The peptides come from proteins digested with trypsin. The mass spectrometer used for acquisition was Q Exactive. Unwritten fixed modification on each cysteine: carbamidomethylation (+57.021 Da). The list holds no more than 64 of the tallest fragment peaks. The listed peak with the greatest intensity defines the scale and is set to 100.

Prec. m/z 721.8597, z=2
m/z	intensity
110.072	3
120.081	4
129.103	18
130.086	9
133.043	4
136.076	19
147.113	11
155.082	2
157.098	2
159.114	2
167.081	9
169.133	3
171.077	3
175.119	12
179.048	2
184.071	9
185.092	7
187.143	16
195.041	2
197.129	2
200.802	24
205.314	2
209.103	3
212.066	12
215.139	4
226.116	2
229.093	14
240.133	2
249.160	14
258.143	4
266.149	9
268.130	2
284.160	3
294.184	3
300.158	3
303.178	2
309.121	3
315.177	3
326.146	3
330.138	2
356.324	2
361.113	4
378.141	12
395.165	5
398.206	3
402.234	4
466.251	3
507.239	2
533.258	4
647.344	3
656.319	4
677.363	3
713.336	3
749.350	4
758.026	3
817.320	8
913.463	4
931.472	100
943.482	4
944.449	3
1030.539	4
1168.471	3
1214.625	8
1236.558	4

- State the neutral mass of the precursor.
  Applying (m/z − 1.00728) × 2 yields 1441.705 Da.

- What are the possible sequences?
  #1 NNPSVPSTIQEEK, 0.99

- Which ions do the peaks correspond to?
  147.113 y_1, 533.258 y_4, 931.472 y_8, 1030.539 y_9, 1214.625 y_11, 229.093 b_2, 326.146 b_3, 129.103 y_1-H2O, 130.086 y_1-NH3, 258.143 y_2-H2O, 913.463 y_8-H2O, 656.319 y_12-NH3²⁺, 212.066 b_2-NH3, 309.121 b_3-NH3, 395.165 b_4-H2O, 157.098 int PS-CO, 167.081 int PS-H2O, 169.133 int VP-CO, 185.092 int PS, 187.143 int TI-CO, 197.129 int VP, 215.139 int TI, 266.149 int PSV-H2O, 284.160 int PSV, 398.206 int NPSV